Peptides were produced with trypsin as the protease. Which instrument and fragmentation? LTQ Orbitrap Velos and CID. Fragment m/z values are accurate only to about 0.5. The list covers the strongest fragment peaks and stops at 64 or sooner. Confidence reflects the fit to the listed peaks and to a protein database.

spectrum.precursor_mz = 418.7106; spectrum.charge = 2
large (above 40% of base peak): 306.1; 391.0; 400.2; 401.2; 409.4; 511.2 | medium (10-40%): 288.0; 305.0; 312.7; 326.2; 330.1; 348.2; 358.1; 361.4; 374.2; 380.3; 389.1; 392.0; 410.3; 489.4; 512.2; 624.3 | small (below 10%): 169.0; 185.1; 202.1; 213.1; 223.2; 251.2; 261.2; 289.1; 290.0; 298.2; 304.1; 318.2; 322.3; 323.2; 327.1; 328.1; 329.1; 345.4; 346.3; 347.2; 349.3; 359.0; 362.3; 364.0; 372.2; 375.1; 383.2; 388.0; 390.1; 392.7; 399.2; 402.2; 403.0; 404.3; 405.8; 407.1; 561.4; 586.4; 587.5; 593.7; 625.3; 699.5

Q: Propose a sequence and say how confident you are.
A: {"DPIYSNK": "98%"}

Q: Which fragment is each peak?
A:
- a2, 185.1
- b2, 213.1
- y2, 261.2
- a3, 298.2
- y5^2, 312.7
- b3, 326.2
- y3, 348.2
- y6^2, 361.4
- parent-H2O^2, 409.4
- y4, 511.2
- y4 M+1, 512.2
- y5, 624.3
- y5 M+1, 625.3

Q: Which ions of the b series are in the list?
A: b2 and b3.

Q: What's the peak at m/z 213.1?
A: The ion b2 accounts for m/z 213.1: the first 2 residues (DP), charge 1+.

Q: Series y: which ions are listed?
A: y2, y3, y4, y5 and y6.

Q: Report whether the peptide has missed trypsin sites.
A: Zero.